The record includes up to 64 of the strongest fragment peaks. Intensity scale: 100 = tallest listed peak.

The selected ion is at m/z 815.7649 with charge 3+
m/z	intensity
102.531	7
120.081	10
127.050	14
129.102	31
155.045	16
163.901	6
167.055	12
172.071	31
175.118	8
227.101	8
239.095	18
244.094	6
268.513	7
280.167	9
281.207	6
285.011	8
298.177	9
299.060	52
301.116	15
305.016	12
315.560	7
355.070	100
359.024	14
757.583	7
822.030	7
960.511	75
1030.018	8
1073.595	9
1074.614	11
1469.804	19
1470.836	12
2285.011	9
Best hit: GNEYSPSIKPWILPEFEALVR
Match probability: 90%
Molecular formula: C115H173N27O32 | Calculated mass: 2444.2740 Da | Error: -0.5 ppm | Bond coverage: 7 of 20 | Protein's organism: Bacillus subtilis
Identified fragments: 120.081 immonium F; 155.045 b2-NH3; 172.071 b2; 175.118 y1; 298.177 internal PSI; 301.116 b3; 960.511 y8; 1030.018 b18^2+; 1073.595 y9; 1469.804 y12

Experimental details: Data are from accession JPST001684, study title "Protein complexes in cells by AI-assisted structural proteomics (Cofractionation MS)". The sample derives from Bacillus subtilis subsp. subtilis str. 168. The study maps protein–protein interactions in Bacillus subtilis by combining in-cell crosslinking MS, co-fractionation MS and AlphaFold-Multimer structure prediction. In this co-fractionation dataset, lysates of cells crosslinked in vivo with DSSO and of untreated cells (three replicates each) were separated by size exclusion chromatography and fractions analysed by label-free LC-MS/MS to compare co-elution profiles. Protease used: trypsin. What were the spectra measured on? Q Exactive.